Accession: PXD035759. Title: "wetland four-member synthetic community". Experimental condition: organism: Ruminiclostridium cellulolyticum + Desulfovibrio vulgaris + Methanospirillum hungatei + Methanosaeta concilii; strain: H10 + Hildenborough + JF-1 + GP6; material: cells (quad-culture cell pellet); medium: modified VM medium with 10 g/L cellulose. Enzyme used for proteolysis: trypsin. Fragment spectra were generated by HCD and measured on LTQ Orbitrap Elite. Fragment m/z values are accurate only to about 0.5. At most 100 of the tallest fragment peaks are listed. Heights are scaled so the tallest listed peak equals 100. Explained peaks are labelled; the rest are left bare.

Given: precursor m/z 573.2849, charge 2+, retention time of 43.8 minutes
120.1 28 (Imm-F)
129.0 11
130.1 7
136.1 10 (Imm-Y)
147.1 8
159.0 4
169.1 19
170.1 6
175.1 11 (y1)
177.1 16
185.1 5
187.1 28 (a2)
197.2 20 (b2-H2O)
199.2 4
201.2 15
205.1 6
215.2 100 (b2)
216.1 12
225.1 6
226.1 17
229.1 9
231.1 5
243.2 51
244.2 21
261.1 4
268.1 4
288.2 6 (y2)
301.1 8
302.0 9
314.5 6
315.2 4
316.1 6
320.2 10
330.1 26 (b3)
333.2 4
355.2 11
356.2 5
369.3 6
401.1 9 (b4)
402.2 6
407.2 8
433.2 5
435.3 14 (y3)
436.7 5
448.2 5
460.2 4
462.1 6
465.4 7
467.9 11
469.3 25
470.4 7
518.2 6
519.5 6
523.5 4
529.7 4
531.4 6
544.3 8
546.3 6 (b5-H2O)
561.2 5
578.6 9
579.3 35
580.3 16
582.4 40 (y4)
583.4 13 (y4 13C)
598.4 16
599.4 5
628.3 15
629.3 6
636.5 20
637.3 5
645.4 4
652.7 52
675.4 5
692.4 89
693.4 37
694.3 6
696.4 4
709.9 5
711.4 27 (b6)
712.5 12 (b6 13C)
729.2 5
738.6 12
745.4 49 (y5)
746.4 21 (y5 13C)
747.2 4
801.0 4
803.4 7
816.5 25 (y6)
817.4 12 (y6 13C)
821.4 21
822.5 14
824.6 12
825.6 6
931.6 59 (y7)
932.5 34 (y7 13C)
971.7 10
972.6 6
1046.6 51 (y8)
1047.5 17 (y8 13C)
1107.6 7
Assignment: VDDAYFFIR
Chance of being right: 0.99
Modifications: none; Molecular formula: C55H76N12O15; Precursor mass error: -0.1 ppm; Source protein: Small ribosomal subunit protein uS2 (rpsB, B8I6D2); Location: 50-58; Species: Ruminiclostridium cellulolyticum; Measured neutral mass: 1144.555 Da; Order taken from the database: none